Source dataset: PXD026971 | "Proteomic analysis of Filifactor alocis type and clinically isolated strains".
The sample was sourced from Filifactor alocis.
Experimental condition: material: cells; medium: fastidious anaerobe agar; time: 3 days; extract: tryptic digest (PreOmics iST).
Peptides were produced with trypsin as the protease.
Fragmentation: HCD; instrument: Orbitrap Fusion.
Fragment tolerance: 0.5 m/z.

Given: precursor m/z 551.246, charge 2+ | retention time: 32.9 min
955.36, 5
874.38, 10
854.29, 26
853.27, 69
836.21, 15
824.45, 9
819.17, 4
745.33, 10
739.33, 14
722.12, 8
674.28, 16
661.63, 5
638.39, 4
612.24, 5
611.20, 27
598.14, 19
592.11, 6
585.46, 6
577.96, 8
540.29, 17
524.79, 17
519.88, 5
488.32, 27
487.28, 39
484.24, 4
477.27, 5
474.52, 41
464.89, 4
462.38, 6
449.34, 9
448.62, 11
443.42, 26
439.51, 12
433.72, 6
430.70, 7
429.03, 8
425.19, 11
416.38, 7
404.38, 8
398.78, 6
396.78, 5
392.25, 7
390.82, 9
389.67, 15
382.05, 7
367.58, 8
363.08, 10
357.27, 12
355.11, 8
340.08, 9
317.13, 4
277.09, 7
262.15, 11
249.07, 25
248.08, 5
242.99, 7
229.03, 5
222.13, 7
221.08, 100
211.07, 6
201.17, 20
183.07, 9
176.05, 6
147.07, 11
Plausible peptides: {"TFNQADYDK": "secure, 99%"}
Mods: none; Monoisotopic mass: 1100.4775 Da; Share of listed intensity explained: 39%; Bonds covered: 7 of 8; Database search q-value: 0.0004; Measured neutral mass: 1100.477 Da; Residues the ladder does not order: T1-F2
Fragment matches:
- y1, 147.07
- a2, 221.08
- b2, 249.07
- y2, 262.15
- b3, 363.08
- y3, 425.19
- y4, 540.29
- y5, 611.20
- y5 M+1, 612.24
- y6, 739.33
- y7, 853.27
- y7 M+1, 854.29
- b8, 955.36